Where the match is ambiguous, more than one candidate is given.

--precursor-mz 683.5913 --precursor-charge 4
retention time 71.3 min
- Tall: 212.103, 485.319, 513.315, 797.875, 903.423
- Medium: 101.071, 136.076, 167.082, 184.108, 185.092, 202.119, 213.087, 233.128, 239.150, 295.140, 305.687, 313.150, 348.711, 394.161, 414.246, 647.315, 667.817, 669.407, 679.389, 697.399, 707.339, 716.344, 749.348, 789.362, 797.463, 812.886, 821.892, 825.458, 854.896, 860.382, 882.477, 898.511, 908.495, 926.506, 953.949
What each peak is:
y3: 394.161
y5: 647.315
y11++: 667.817
y12++: 749.348
y13++: 797.875
y14++: 854.896
y15++: 903.423
y16++: 953.949
b4: 414.246
b5: 513.315
b6++: 305.687
b7: 697.399
b8: 825.458
b9: 926.506
y13-NH3++: 789.362
b2-NH3: 239.150
b7-H2O: 679.389
b9-H2O: 908.495
a5: 485.319
a7: 669.407
a8: 797.463
a9: 898.511
internal PS-H2O: 167.082
internal PN-CO: 184.108
internal PS: 185.092
internal PN: 212.103
internal PD: 213.087
internal PSQ-H2O: 295.140
internal PSQ: 313.150
imm. Q: 101.071
imm. Y: 136.076
Suggested sequence: VRTGVPSQTPNPYANQRSMPRPDY
Probability correct: 0.99
Elemental formula: C117H183N37O37S | Precursor error: +2.4 ppm | Intensity explained: 87% | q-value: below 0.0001 | Protein: Mucin-13 (Muc13, P19467) | Location: 550-573 | Species: Mus musculus | Residues whose order the peaks leave open: V1-G4, A14-M19, P20-R21, P22-Y24

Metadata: organism=Mus musculus. Recorded for this sample: fraction: SAX fraction pH 11. Peptides were generated by digestion with trypsin. The technique used to fragment the peptides was HCD.